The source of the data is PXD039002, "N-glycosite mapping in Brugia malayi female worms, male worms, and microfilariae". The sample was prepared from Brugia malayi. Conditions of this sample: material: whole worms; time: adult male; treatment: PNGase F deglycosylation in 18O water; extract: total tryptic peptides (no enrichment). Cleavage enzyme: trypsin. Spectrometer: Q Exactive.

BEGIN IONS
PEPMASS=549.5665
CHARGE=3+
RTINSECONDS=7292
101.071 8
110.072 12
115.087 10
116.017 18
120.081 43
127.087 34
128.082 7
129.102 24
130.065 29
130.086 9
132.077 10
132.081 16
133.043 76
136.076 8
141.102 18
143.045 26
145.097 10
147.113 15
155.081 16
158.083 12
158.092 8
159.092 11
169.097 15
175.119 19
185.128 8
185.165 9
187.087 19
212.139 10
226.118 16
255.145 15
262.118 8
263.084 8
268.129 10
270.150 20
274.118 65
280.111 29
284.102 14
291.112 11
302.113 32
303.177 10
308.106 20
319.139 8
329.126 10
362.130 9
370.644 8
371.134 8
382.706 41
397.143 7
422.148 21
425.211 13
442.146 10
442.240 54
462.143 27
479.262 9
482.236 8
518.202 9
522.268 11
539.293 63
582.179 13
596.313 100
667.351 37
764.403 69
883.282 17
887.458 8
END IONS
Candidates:
1. DWC(+57.02)FNC(+57.02)PAGPP(+15.99)GPR - leaning, 70%
Precursor neutral mass: 1645.678 Da
Assigned peaks:
| m/z | ion |
|---|---|
| 120.081 | imm. F |
| 127.087 | internal-GP-CO |
| 133.043 | imm. C(cam) |
| 141.102 | internal-PA-CO |
| 155.081 | internal-GP |
| 158.092 | y1-NH3 |
| 159.092 | imm. W |
| 169.097 | internal-PA |
| 175.119 | y1 |
| 226.118 | internal-PAG |
| 255.145 | y2-NH3 |
| 262.118 | internal-FN |
| 268.129 | internal-GPP(+15.99) |
| 270.150 | y5²⁺ |
| 274.118 | a2 |
| 280.111 | internal-C(+57.02)F-CO |
| 284.102 | b2-H2O |
| 302.113 | b2 |
| 308.106 | internal-C(+57.02)F |
| 329.126 | internal-C(+57.02)PA |
| 382.706 | y8²⁺ |
| 422.148 | internal-C(+57.02)FN |
| 425.211 | y4-NH3 |
| 442.240 | y4 |
| 462.143 | b3 |
| 522.268 | y5-NH3 |
| 539.293 | y5 |
| 582.179 | internal-C(+57.02)FNC(+57.02) |
| 596.313 | y6 |
| 667.351 | y7 |
| 764.403 | y8 |
| 883.282 | b6 |